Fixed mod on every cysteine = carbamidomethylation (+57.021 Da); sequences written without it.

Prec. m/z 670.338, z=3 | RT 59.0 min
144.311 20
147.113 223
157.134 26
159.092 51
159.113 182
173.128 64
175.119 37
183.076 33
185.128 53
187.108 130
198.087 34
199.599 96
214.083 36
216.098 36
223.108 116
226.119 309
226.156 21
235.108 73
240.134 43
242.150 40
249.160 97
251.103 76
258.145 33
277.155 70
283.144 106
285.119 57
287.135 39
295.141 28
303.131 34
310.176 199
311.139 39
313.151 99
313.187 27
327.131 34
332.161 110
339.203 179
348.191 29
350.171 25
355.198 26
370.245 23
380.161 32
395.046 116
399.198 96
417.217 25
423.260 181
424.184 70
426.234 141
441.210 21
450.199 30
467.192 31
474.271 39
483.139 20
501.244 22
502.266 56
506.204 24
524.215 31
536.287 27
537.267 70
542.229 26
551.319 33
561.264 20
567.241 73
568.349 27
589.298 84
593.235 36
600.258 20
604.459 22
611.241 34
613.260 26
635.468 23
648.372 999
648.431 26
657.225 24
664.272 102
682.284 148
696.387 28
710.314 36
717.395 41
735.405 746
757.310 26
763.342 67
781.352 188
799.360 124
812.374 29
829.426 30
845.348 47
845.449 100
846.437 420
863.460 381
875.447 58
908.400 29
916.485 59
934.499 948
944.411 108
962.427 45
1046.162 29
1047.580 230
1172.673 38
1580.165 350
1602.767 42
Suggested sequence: VSYFSGSAYLAQSPQLYK (confidence 0.99)
Modifications: none; Bond coverage: 12 of 17; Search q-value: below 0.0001; Species: Schistosoma mansoni; Neutral mass: 2007.992 Da
Peak identities: 147.11 (y1); 157.13 (internal LA-CO); 159.11 (a2); 185.13 (internal LA); 187.11 (b2); 198.09 (internal QS-H2O); 216.10 (internal QS); 223.11 (internal SY-CO); 226.12 (internal PQ); 235.11 (internal FS); 242.15 (internal QL); 249.16 (internal YL-CO); 251.10 (internal SY); 277.16 (internal YL); 283.14 (internal YF-CO); 287.14 (internal AQS); 295.14 (internal QSP-H2O); 303.13 (internal SGSA); 310.18 (y2); 311.14 (internal YF); 313.15 (internal QSP); 313.19 (internal LAQ); 332.16 (b3-H2O); 339.20 (internal PQL); 348.19 (internal AYL); 350.17 (b3); 423.26 (y3); 426.23 (internal SPQL); 441.21 (internal QSPQ); 502.27 (internal PQLY); 551.32 (y4); 648.37 (y5); 710.31 (b7-H2O); 717.40 (y6-H2O); 735.41 (y6); 781.35 (b8-H2O); 799.36 (b8); 845.45 (y7-H2O); 846.44 (y7-NH3); 863.46 (y7); 916.49 (y8-H2O); 934.50 (y8); 944.41 (b9-H2O); 962.43 (b9); 1047.58 (y9)

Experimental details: Species: Schistosoma mansoni. Experimental condition: material: esophageal fragment; time: adult, 45 days after mouse infection. Protease used: trypsin.